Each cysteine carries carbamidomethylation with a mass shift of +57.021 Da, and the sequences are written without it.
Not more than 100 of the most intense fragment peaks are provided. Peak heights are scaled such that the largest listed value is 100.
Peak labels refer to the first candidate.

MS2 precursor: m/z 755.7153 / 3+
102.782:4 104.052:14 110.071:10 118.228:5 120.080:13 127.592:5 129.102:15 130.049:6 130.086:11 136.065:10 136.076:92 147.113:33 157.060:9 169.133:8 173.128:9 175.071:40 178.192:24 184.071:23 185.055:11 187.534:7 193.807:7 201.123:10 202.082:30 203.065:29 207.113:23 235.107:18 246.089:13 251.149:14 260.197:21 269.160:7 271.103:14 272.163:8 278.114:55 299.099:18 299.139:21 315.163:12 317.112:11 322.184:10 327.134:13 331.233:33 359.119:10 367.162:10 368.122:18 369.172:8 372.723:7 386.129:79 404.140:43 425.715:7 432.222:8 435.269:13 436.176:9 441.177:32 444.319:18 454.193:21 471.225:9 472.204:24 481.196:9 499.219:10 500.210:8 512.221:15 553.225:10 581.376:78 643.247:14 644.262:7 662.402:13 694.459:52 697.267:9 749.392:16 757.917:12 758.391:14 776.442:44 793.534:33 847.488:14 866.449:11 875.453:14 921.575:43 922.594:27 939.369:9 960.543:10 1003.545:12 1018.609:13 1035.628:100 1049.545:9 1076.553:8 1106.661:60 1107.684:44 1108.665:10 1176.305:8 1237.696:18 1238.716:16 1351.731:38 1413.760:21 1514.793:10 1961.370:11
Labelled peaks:
147.113: y1 +K
260.197: y2 +L
331.233: y3 +A
444.319: y4 +L
581.376: y5 +H
694.459: y6 +I
793.534: y7 +V
921.575: y9 +GA
1035.628: y10 +N
1106.661: y11 +A
1237.696: y12 +M
1351.731: y13 +N
1514.793: y14 +Y
757.917: y14^2+
203.065: b2 +DS
317.112: b3 +N
404.140: b4 +S
129.102: y1-H2O
130.086: y1-NH3
1018.609: y10-NH3
749.392: y14-NH3^2+
866.449: y16-NH3^2+
185.055: b2-H2O
299.099: b3-H2O
386.129: b4-H2O
499.219: b5-H2O
175.071: a2
173.128: int(SL-CO)
184.071: int(SN-H2O)
201.123: int(SL)
202.082: int(SN)
207.113: int(AY-CO)
235.107: int(AY)
246.089: int(NM)
251.149: int(IH)
278.114: int(YN)
299.139: int(YY-CO)
315.163: int(NSL)
322.184: int(HLA)
327.134: int(YY)
435.269: int(IHLA)
441.177: int(YYN)
104.052: imm. M
110.071: imm. H
136.076: imm. Y
Candidate peptides:
1. DSNSLAYYNMANGAVIHLALK [very strong]
Elemental formula: C100H157N27O31S | Precursor mass error: -0.8 ppm | Cleavages seen: 16 of 20 | Neutral mass: 2264.124 Da

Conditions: Conditions of this sample: material: cells. The enzyme used for digestion was trypsin. MS instrument: Orbitrap Fusion Lumos.